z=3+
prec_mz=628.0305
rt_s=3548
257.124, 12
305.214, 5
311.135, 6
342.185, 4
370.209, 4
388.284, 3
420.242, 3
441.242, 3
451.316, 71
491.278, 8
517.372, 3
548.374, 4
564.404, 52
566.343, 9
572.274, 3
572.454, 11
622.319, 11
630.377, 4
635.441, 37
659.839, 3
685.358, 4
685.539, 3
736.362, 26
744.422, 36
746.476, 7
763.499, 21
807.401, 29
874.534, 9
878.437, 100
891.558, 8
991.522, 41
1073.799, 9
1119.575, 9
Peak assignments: 451.316 y1 +K[TMTpro] | 564.404 y2 +I | 635.441 y3 +A | 763.499 y4 +Q | 891.558 y5 +Q | 420.242 b1 +[TMTpro]-D | 491.278 b2 +A | 622.319 b3 +M | 736.362 b4 +N | 807.401 b5 +A | 878.437 b6 +A | 991.522 b7 +I | 1119.575 b8 +Q | 746.476 y4-NH3 | 874.534 y5-NH3 | 257.124 internal QQ | 370.209 internal IQQ | 305.214 tag ion
Leading candidate: [TMTpro]-DAMNAAIQQAIK[TMTpro]
Chance of being right: 99%
Runners-up: nothing close
PTMs: a TMTpro tag on the N-terminus and a TMTpro tag on K12 | Monoisotopic mass: 1881.0639 Da | Precursor error: +3.1 ppm | Intensity explained: 81% | Bonds covered: 11 of 11 | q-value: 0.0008 | From protein: Cytoplasmic 60S subunit biogenesis factor ZNF622 (ZNF622, Q969S3) | Organism: Homo sapiens | Measured neutral mass: 1881.070 Da

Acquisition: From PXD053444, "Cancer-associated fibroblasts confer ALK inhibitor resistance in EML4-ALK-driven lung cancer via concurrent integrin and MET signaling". Taxon: Homo sapiens. Sample details: run type: fraction series; extract: whole proteome (no phospho-enrichment); tmt channels: vehicle (DMSO) or ALK inhibitor (AL1), monoculture or coculture with fibroblasts, 4 replicates each; fraction: 18. Proteins were subjected to digestion with trypsin. Recorded on Q Exactive.